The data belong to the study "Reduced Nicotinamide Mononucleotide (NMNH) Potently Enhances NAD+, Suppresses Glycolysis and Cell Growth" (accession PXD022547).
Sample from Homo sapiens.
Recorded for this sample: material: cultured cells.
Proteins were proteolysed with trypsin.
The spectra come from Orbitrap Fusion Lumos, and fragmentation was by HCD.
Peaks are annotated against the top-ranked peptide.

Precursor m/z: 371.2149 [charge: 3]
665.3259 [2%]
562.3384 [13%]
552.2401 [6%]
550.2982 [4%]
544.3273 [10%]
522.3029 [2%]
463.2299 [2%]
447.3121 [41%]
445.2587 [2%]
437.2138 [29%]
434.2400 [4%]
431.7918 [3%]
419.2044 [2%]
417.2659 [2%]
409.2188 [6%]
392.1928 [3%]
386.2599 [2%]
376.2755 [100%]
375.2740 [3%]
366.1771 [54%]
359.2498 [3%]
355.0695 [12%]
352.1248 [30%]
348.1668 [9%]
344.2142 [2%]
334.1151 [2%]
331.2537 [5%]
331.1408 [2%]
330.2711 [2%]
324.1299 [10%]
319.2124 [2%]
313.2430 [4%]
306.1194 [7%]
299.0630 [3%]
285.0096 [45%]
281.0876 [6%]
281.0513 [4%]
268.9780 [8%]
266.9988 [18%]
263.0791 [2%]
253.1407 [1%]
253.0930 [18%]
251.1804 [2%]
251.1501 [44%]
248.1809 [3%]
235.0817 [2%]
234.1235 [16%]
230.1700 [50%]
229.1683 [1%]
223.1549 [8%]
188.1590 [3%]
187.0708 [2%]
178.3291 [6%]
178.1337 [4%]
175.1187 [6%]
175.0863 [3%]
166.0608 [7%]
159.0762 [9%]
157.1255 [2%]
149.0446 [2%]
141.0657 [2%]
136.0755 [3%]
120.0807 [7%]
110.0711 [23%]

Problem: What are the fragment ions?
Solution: {"110.0711": "immonium H", "159.0762": "int(DA-CO)", "187.0708": "int(DA)", "223.1549": "a2+", "230.1700": "whole tag", "251.1501": "b2+", "253.0930": "int(HD)", "324.1299": "int(HDA)", "348.1668": "b3-H2O+", "359.2498": "y1-NH3+", "366.1771": "b3+", "376.2755": "y1+", "409.2188": "a4+", "419.2044": "b4-H2O+", "437.2138": "b4+", "447.3121": "y2+", "522.3029": "a5+", "544.3273": "y3-H2O+", "550.2982": "b5+", "562.3384": "y3+", "665.3259": "b6+"}

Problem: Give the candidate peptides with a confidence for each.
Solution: {"LHDALDAK[TMT6plex]": "almost certain, 99%"}

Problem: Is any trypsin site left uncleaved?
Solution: None present.

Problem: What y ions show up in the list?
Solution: y1, y2 and y3.

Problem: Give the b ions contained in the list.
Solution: b2, b3, b4, b5 and b6.

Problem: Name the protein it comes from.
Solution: Fumarate hydratase, mitochondrial (FH, P07954), residues 214 to 221.